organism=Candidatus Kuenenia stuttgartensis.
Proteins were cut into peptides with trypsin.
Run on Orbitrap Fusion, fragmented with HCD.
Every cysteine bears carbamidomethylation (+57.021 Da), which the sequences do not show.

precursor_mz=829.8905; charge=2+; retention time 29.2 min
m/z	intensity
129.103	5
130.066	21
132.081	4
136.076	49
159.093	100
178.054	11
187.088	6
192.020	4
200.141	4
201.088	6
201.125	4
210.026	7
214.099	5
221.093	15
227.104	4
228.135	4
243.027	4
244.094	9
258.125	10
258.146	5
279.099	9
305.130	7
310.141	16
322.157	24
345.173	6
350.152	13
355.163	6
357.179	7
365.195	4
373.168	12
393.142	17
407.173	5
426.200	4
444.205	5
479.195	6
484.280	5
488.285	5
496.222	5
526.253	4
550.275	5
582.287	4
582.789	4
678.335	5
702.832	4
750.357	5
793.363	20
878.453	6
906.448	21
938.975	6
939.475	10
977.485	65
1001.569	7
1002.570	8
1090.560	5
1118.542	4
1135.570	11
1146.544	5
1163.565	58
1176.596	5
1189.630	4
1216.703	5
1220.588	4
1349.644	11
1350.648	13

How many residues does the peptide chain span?
It has 15 residues.

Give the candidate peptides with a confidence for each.
1. GVAHGQQDIAWWYGA: 99%

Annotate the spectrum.
310.14 [y3], 496.22 [y4], 228.14 [b3], 365.20 [b4], 550.28 [b6], 678.34 [b7], 793.36 [b8], 906.45 [b9], 977.49 [b10], 1163.57 [b11], 582.29 [b11²⁺], 1349.64 [b12], 1146.54 [b11-NH3], 129.10 [a2], 200.14 [a3], 878.45 [a9], 1135.57 [a11], 221.09 [internal-YG], 244.09 [internal-QD], 258.13 [internal-AW], 322.16 [internal-WY-CO], 345.17 [internal-WW-CO], 350.15 [internal-WY], 357.18 [internal-QDI], 373.17 [internal-WW], 407.17 [internal-WYG], 444.21 [internal-AWW], 136.08 [imm(Y)], 159.09 [imm(W)], 582.79 [b11²⁺ iso1], 1350.65 [b12 iso1]

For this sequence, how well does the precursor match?
m/z calculated: 829.8891. Resulting error: +1.6 ppm.

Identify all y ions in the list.
y3 and y4.

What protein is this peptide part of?
Putative hydroxylamine oxidoreductase hao (hao, Q1Q5N7, Kuenenia stuttgartiensis), residues 505 to 519.